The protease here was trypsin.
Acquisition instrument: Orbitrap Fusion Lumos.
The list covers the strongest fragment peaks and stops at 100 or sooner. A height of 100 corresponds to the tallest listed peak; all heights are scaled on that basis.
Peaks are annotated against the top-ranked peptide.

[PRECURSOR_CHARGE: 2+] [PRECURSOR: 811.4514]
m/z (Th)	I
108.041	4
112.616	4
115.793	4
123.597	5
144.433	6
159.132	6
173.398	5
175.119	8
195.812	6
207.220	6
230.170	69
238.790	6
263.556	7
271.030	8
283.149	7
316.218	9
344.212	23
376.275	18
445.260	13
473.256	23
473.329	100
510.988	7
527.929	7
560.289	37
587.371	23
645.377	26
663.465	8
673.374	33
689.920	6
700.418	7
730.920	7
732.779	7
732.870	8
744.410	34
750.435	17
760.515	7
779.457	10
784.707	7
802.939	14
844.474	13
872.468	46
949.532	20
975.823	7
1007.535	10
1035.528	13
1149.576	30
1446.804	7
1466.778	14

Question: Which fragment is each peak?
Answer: tag ion at 230.170 | a1 at 316.218 | b1 at 344.212 | y1 at 376.275 | a2 at 445.260 | b2 at 473.256 | y2 at 473.329 | b3 at 560.289 | y3 at 587.371 | a4 at 645.377 | b4 at 673.374 | b5 at 744.410 | y4 at 750.435 | p-NH3 2+ at 802.939 | a6 at 844.474 | b6 at 872.468 | y6 at 949.532 | a7 at 1007.535 | b7 at 1035.528 | b8 at 1149.576

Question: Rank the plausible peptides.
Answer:
  [TMT6plex]-NESLAQYNPK[TMT6plex] [0.99]

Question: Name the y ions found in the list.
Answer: y1, y2, y3, y4 and y6.

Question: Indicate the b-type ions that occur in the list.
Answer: b1, b2, b3, b4, b5, b6, b7 and b8.

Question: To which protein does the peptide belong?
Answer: Phosphatidylinositol 3-kinase regulatory subunit alpha (PIK3R1, A0A8C0RBQ5), residues 448 to 457.

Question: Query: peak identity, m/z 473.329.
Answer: You are looking at y2 at m/z 473.329, which corresponds to the last 2 residues (PK), charge 1+.